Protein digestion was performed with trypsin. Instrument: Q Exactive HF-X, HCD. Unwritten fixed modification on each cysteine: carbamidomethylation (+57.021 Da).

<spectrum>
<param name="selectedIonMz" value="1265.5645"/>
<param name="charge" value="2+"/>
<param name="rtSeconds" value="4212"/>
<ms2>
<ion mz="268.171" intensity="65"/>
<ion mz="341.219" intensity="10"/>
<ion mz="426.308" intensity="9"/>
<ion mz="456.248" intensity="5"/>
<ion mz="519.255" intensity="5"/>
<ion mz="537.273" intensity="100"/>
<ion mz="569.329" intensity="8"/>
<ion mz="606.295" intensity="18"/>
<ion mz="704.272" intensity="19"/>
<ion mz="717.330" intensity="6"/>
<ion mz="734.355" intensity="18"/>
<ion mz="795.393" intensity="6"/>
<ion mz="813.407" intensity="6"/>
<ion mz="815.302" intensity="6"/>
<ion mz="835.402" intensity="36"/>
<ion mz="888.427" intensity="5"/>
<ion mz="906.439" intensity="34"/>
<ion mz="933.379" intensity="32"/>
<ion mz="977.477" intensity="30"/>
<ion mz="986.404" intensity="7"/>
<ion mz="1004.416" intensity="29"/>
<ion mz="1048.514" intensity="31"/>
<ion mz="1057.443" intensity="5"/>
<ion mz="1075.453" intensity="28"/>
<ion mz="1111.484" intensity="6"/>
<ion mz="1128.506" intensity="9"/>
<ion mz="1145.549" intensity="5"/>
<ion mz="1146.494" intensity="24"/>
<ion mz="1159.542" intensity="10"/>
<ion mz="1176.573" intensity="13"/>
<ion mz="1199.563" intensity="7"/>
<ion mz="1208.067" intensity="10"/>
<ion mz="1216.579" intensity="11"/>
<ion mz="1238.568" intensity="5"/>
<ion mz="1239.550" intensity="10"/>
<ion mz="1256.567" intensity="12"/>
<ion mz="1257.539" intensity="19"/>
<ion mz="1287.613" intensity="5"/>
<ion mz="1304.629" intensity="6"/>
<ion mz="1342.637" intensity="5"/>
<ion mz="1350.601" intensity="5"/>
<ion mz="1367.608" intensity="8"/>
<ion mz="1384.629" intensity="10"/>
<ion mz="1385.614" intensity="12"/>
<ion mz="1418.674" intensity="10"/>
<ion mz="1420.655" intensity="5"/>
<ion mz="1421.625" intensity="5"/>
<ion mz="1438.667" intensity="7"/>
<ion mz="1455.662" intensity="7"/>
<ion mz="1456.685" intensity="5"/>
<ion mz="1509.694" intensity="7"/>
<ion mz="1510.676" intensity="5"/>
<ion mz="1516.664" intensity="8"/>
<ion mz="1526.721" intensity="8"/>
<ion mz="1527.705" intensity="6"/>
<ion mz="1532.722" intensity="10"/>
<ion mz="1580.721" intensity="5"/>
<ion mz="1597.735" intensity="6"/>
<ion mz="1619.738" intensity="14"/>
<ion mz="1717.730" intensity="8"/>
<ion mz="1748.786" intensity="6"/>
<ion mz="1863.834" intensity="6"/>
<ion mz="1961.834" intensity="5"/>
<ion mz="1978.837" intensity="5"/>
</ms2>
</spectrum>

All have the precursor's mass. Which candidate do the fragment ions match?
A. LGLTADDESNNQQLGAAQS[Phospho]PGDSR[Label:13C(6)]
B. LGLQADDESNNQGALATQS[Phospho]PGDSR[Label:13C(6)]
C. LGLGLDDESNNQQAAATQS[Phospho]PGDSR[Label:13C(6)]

Best fit: C

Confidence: almost certain
Labelled peaks:
268.17  y2
341.22  b4
519.26  y5-H2O
537.27  y5
569.33  b6
606.30  y6-H3PO4
704.27  y6
734.36  y7-H3PO4
795.39  b8-H2O
813.41  b8
815.30  y7-NH3
835.40  y8-H3PO4
906.44  y9-H3PO4
933.38  y8
977.48  y10-H3PO4
986.40  y9-H2O
1004.42  y9
1048.51  y11-H3PO4
1057.44  y10-H2O
1075.45  y10
1111.48  b11-NH3
1128.51  b11
1146.49  y11
1176.57  y12-H3PO4
1216.58  prec-H3PO4^2+
1238.57  b12-H2O
1239.55  b12-NH3
1256.57  b12
1257.54  y12-NH3
1304.63  y13-H3PO4
1367.61  b13-NH3
1384.63  b13
1418.67  y14-H3PO4
1438.67  b14-NH3
1455.66  b14
1509.69  b15-NH3
1516.66  y14
1526.72  b15
1532.72  y15-H3PO4
1580.72  b16-NH3
1597.74  b16
1619.74  y16-H3PO4
1717.73  y16
1748.79  y17-H3PO4
1863.83  y18-H3PO4
1978.84  y19-H3PO4